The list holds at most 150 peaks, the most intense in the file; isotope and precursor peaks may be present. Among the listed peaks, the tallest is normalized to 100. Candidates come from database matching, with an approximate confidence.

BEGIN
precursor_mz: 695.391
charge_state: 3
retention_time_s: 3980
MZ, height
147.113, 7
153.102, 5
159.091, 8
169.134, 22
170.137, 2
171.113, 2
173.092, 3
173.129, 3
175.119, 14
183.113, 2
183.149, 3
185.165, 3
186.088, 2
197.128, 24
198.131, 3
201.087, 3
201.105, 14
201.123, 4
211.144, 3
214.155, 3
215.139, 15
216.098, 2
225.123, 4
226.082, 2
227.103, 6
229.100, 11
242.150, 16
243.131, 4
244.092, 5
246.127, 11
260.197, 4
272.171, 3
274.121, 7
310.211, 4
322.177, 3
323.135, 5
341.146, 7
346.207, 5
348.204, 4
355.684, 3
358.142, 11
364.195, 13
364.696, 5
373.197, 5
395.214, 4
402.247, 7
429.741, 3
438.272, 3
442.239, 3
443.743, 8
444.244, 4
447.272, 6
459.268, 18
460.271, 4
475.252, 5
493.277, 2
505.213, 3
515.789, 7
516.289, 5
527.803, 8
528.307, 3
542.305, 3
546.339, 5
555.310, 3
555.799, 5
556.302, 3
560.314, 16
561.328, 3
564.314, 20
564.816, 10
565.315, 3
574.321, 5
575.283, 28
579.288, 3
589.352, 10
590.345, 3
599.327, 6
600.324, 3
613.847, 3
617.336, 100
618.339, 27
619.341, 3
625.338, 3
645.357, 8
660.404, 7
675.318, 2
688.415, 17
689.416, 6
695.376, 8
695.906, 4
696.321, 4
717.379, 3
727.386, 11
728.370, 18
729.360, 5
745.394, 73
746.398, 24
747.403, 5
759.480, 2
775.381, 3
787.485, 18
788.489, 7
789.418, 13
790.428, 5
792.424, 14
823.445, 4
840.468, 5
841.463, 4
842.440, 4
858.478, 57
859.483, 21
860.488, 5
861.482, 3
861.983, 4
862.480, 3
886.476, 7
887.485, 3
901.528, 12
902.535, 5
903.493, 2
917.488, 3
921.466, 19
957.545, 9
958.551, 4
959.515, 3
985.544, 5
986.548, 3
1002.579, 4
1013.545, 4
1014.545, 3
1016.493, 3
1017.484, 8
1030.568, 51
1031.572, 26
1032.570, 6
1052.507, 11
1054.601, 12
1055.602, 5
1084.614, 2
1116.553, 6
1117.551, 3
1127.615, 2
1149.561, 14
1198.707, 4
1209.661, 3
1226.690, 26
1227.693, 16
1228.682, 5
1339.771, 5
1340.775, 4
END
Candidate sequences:
1) AGLPLHVVNEPVIQGTGGGIR [0.99]
Modified residues: none
Elemental formula: C92H154N28O27
Residues whose order the peaks leave open: A1-L3, P4-V7, G18-I20
Peak labels:
internal-PV-CO: 169.134
internal-PV-CO isotope: 170.137
internal-GL: 171.113
y1: 175.119
internal-LP-CO: 183.149
internal-QG: 186.088
internal-PV: 197.128
internal-PV isotope: 198.131
internal-LP: 211.144
a3: 214.155
internal-GTG: 216.098
internal-NE-H2O: 226.082
internal-EP: 227.103
b3: 242.150
internal-NE: 244.092
internal-PVI: 310.211
internal-NEP-H2O: 323.135
internal-NEP: 341.146
internal-PLH: 348.204
y8-H2O(2+): 364.195
y8-H2O(2+) isotope: 364.696
y8(2+): 373.197
y4: 402.247
y9(2+): 429.741
internal-PVIQ: 438.272
y5-NH3: 442.239
internal-PLHV: 447.272
y5: 459.268
y5 isotope: 460.271
b10(2+): 515.789
b10(2+) isotope: 516.289
y11(2+): 527.803
y11(2+) isotope: 528.307
y6-H2O: 542.305
internal-PLHVV: 546.339
b11-H2O(2+): 555.310
b11-NH3(2+): 555.799
b11-NH3(2+) isotope: 556.302
y6: 560.314
b11(2+): 564.314
b11(2+) isotope: 564.816
b11(2+) 2nd isotope: 565.315
y7-H2O: 599.327
b12(2+): 613.847
y7: 617.336
y7 isotope: 618.339
y7 2nd isotope: 619.341
b7: 688.415
b7 isotope: 689.416
y8-H2O: 727.386
y8-NH3: 728.370
y8: 745.394
y8 isotope: 746.398
y8 2nd isotope: 747.403
b8: 787.485
b8 isotope: 788.489
y9-H2O: 840.468
y9: 858.478
y9 isotope: 859.483
y9 2nd isotope: 860.488
b9: 901.528
b9 isotope: 902.535
y10: 957.545
y10 isotope: 958.551
a10: 1002.579
b10-NH3: 1013.545
b10-NH3 isotope: 1014.545
b10: 1030.568
b10 isotope: 1031.572
b10 2nd isotope: 1032.570
y11: 1054.601
y11 isotope: 1055.602
b11: 1127.615
b12-NH3: 1209.661
b12: 1226.690
b12 isotope: 1227.693
b13: 1339.771
b13 isotope: 1340.775
Probably mixed in: ELPMEFAVEAQK (2+), giving y1 147.113, y3 346.207, y4 475.252, y5 574.321, y6 645.357, y7 792.424, y8 921.466, y9 1052.507, y10 1149.561

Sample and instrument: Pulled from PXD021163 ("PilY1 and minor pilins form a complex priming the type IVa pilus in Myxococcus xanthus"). Origin (species): Myxococcus xanthus DK 1622. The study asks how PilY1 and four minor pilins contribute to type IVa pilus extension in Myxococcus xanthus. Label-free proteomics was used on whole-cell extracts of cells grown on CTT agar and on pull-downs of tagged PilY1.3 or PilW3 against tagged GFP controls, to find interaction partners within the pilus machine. Sample conditions: strain: DK1622 derivative. Enzymatic digestion was performed using trypsin. Which instrument? Q Exactive.